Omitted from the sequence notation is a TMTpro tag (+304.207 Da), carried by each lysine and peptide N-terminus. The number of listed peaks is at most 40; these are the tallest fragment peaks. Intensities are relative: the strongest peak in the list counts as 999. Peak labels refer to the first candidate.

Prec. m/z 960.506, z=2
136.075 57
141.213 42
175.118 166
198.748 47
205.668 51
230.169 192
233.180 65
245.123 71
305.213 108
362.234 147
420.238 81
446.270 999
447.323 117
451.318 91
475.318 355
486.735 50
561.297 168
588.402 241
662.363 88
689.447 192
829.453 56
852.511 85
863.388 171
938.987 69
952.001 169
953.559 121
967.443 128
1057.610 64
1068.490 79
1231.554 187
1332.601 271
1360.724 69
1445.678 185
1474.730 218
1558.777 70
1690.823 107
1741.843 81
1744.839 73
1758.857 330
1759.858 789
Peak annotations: 136.075 Y immonium; 175.118 y1; 245.123 y2-NH3; 305.213 intact tag; 362.234 b1; 446.270 y4; 447.323 a2; 475.318 b2; 561.297 y5; 588.402 b3; 689.447 b4; 852.511 b5; 863.388 y7-NH3; 953.559 b6; 967.443 y8; 1068.490 y9; 1231.554 y10; 1332.601 y11; 1445.678 y12; 1474.730 b10; 1558.777 y13
What it could be:
1. GLLTYTSW[Trp->Kynurenin]EDALSR - 0.85
Mods: oxidation to kynurenine on W8
Explained intensity: 62%
Cleavages seen: 9 of 13
Source protein: NADH-ubiquinone oxidoreductase 75 kDa subunit, mitochondrial (Ndufs1, Q91VD9)
Organism: Mus musculus
Neutral mass: 1918.997 Da
Residues whose order the peaks leave open: S7-E9, A11-S13

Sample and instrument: Taxon: Mus musculus. Recorded for this sample: strain: C57BL/6J; genotype: wild type; mixed in run: ages 6, 15, 24 and 30 months. The digest was prepared with trypsin. Which instrument? Orbitrap Fusion Lumos.